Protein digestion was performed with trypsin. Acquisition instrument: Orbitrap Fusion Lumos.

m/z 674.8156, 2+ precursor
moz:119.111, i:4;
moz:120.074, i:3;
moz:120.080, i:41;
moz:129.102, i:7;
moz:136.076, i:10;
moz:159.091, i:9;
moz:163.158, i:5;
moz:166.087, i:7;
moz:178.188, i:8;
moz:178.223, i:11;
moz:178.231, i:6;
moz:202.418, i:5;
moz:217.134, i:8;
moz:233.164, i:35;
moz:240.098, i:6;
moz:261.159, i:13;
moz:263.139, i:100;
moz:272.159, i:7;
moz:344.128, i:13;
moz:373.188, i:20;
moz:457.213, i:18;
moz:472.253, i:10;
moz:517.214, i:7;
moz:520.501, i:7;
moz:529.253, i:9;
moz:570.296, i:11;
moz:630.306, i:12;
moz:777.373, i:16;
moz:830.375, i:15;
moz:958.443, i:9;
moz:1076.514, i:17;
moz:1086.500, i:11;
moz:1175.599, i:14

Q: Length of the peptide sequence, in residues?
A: Its length is 11 residues.

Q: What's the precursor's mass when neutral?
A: 1347.617 Da, obtained as 2 × (m/z − 1.00728).

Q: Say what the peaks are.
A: 166.087 is y1, 263.139 is y2, 457.213 is b4, 570.296 is b5, 830.375 is b7, 958.443 is b8, 1086.500 is b9, 373.188 is y3-H2O, 344.128 is internal PMD, 120.080 is immonium F

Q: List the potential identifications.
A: IPMDIMEQQPF [0.99]